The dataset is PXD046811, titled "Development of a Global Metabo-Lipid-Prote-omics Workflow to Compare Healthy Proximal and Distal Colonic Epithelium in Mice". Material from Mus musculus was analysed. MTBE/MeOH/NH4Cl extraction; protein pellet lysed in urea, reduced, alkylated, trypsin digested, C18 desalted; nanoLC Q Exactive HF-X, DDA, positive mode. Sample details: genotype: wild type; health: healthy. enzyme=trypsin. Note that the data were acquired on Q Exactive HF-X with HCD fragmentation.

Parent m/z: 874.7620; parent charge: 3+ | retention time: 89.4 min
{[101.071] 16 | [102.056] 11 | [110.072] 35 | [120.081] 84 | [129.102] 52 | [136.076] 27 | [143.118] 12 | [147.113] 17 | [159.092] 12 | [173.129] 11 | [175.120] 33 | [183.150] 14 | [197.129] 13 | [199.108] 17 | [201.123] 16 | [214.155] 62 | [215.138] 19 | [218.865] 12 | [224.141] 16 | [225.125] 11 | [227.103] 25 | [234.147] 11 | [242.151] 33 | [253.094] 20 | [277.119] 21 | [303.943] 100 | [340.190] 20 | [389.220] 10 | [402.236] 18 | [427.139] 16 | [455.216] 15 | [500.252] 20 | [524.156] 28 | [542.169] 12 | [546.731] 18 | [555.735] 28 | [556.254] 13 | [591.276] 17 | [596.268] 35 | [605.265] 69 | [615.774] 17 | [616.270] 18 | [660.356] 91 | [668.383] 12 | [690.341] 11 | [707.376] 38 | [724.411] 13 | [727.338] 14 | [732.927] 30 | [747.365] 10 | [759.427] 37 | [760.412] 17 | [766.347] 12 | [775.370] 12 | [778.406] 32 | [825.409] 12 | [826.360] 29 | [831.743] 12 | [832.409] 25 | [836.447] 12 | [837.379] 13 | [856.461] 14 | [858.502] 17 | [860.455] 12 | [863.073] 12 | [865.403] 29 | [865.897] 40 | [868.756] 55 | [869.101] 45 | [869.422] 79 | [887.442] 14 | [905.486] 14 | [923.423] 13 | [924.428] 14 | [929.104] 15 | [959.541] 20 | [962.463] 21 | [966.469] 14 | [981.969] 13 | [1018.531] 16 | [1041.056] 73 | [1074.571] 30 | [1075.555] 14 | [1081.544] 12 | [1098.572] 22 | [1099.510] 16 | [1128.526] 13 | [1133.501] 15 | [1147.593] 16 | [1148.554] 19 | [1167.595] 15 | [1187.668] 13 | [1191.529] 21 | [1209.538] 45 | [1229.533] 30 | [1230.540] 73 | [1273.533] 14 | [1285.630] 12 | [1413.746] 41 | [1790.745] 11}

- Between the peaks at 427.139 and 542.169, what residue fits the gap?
  The match is aspartate (D): gap 115.030, residue mass 115.027.

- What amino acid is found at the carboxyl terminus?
  That is lysine (K).

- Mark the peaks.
  a1 102.056
imm(H) 110.072
y1-H2O 129.102
y1 147.113
y2 234.147
int PEL 340.190
b3 427.139
int PELD 455.216
b4-H2O 524.156
b4 542.169
b9-H2O²⁺ 546.731
b9²⁺ 555.735
b10-H2O²⁺ 596.268
b10²⁺ 605.265
y6 660.356
y13²⁺ 707.376
y7 759.427
b13-NH3²⁺ 766.347
y21³⁺ 778.406
y8 858.502
precursor-H2O³⁺ 868.756
precursor-NH3³⁺ 869.101
b16-H2O²⁺ 923.423
y9 959.541
b17²⁺ 981.969
y19²⁺ 1041.056
y10 1074.571
y20²⁺ 1098.572
y11 1187.668
b10-H2O 1191.529
b10 1209.538
y13 1413.746

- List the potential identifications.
  1) EC[Carbamidomethyl]HDPSDRLVPELDTVVPLESSK [99%]